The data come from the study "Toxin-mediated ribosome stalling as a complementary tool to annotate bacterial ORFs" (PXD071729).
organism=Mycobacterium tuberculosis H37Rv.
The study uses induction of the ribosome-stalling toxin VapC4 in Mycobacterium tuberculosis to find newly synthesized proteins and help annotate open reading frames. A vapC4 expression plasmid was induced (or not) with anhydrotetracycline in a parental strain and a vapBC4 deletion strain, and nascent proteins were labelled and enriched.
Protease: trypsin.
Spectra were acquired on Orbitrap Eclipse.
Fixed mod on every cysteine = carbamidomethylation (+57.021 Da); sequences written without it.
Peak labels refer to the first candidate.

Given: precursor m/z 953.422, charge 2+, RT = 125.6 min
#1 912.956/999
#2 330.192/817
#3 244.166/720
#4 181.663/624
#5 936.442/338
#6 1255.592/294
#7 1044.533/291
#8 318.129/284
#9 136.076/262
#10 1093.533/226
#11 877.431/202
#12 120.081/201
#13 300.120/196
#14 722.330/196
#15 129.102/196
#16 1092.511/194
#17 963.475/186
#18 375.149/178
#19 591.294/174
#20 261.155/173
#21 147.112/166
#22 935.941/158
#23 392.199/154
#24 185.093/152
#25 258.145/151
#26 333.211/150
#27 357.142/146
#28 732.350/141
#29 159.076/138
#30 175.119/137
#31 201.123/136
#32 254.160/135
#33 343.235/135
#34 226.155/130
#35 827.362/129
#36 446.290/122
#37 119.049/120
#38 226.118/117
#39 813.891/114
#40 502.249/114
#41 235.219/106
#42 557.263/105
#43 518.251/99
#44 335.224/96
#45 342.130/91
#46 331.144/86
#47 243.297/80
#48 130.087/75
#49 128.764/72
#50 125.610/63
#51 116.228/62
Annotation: y1 at 147.112; y2 at 261.155; y3 at 392.199; y5 at 591.294; y6 at 722.330; y8 at 963.475; y9 at 1092.511; y10 at 1255.592; b2 at 159.076; b4 at 375.149; y1-H2O at 129.102; y1-NH3 at 130.087; b4-H2O at 357.142; internal QMA at 331.144; immonium F at 120.081; immonium Y at 136.076
Putative peptide: TGTDFEYELQMAQMNK
Conf.: 0.99
Elemental formula: C81H124N20O29S2
Share of listed intensity explained: 27%
Backbone bonds with an ion: 10 of 15
Protein: Phosphopantetheine adenylyltransferase (coaD, P9WPA5)
Species: Mycobacterium tuberculosis
Observed mass: 1904.829 Da